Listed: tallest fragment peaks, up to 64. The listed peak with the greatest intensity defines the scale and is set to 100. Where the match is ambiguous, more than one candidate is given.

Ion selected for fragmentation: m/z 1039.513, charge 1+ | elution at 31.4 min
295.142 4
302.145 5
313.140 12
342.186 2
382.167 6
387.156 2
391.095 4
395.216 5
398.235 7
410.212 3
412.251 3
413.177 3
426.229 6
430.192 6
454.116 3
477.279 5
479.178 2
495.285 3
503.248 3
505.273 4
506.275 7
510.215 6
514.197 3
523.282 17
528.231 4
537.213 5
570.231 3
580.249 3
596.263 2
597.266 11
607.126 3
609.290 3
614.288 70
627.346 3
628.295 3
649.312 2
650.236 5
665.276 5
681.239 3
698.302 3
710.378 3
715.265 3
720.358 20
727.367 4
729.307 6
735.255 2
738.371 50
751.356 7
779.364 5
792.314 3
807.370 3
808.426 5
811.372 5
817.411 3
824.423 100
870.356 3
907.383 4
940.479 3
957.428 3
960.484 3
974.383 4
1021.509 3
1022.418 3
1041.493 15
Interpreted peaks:
302.145  y2
430.192  y3
614.288  y5
727.367  y6
824.423  y7
313.140  b3
426.229  b4
523.282  b5
738.371  b7
596.263  y5-18
597.266  y5-17
505.273  b5-18
720.358  b7-18
817.411  b8-18
398.235  a4
495.285  a5
710.378  a7
1021.509  p-18
Assignment: SQPLPSQPW, probability 0.99
PTMs: none
Elemental formula: C48H70N12O14
Theoretical neutral mass: 1038.5134 Da
From protein: Myc-associated zinc finger protein (MAZ, P56270)
Protein positions: 469-477
Species: Homo sapiens
Neutral mass: 1038.506 Da
Order not fixed by the main ion series: S1-Q2, P8-W9

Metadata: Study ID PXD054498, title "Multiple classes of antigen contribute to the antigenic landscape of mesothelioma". Sampled organism(s): Homo sapiens. The sample: material: pleural effusion cells; clinical group: epithelioid malignant pleural mesothelioma; extract: HLA class I peptides (W6/32 immunoprecipitation). The peptides went into the measurement without being digested by a protease. Mass spectrometer used: Bruker Daltonics timsTOF series.